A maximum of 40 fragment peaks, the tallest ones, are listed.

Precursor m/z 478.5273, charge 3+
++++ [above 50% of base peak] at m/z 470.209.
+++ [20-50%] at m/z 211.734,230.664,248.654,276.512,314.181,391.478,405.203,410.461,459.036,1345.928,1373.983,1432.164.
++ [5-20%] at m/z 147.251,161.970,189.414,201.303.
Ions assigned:
m/z 405.203: y3
Plausible peptides:
1) HGDGTTSEEDEEK (weak, 60%)
Observed mass: 1432.560 Da

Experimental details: The biological source of the sample is Mus musculus. The sample: material: RNA pull-down eluate from differentiated neuronal cell lysate; extract: desthiobiotinylated RNA affinity purification. Protein cleavage by trypsin. Note that the instrument was Q Exactive HF. Fragment m/z values are singly charged equivalents where a charge could be assigned, and as recorded otherwise.